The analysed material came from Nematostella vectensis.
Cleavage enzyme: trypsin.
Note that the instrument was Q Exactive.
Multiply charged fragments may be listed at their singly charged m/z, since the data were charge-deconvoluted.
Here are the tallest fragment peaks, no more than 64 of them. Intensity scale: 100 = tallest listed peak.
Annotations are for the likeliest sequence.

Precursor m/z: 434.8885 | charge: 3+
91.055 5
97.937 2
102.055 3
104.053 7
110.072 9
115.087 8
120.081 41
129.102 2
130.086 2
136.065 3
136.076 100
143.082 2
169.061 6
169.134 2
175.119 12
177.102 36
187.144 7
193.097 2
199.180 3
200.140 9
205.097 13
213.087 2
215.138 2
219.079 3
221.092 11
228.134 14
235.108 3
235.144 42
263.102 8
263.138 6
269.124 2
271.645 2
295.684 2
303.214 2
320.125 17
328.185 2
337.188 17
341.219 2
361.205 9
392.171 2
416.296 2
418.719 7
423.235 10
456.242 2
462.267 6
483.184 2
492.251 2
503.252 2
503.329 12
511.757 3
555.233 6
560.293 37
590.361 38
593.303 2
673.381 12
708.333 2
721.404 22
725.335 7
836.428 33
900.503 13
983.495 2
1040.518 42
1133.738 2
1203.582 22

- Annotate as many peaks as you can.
  104.053 → immonium M
120.081 → immonium F
129.102 → y1-H2O
130.086 → y1-NH3
136.076 → immonium Y
177.102 → GF-CO internal
193.097 → YG-CO internal
200.140 → y3-NH3 2+
205.097 → GF internal
219.079 → MS internal
221.092 → YG internal
235.108 → FD-CO internal
235.144 → a2
263.102 → FD internal
263.138 → b2
295.684 → y5 2+
303.214 → y2
320.125 → GFD internal
361.205 → y6 2+
416.296 → y3
418.719 → y7 2+
483.184 → YGFD internal
492.251 → y8 2+
503.329 → y4
511.757 → y9-H2O 2+
590.361 → y5
721.404 → y6
836.428 → y7
983.495 → y8
1040.518 → y9
1203.582 → y10

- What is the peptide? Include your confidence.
    VYGFDMSSIRK [99%]

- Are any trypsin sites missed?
  1: after R10.

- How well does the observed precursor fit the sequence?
  By calculation the m/z is 434.8885, which means an error of -0.1 ppm.